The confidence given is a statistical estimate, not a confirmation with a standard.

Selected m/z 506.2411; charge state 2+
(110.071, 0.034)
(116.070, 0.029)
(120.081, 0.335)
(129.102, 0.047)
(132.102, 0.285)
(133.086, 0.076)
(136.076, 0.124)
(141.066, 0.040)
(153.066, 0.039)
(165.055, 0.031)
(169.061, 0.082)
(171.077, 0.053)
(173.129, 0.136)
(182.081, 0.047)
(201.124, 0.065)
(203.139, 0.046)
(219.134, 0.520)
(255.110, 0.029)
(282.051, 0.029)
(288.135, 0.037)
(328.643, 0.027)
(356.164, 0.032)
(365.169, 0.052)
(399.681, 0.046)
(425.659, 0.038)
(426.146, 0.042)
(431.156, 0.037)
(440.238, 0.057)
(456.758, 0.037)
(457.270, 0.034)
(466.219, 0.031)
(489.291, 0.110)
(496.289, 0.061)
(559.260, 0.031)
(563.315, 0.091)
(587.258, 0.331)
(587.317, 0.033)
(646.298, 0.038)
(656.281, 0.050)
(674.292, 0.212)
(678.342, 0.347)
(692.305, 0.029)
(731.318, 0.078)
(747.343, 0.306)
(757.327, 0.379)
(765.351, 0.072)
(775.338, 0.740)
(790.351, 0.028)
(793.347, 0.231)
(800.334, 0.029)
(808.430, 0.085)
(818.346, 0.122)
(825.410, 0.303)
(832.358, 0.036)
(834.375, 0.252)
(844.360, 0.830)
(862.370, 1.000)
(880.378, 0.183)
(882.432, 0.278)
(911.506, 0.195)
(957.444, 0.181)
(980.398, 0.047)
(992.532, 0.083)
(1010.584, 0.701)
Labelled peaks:
y1 132.102
y2 219.134
y5 563.315
y6 678.342
y7 825.410
y8 882.432
b6 692.305
b7 793.347
b8 880.378
y2-18 201.124
b2-18 169.061
b4-18 431.156
b5-18 587.258
b6-18 674.292
b7-18 775.338
b8-18 862.370
a7 765.351
imm F 120.081
Peptide call: EGFDRSTSL - 99%
Mods: none
Calculated mass: 1010.4669 Da
Precursor mass error: +0.7 ppm
Share of listed intensity explained: 51%
Bonds covered: 7 of 8

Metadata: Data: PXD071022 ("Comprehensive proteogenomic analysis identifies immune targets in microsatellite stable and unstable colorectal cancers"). Organism: Homo sapiens. Sample details: material: primary tumor tissue (colon); clinical group: colorectal adenocarcinoma; extract: HLA class I peptides (W6/32 immunoprecipitation). The spectra come from peptides that were not subjected to protease digestion. Acquisition instrument: Orbitrap Ascend.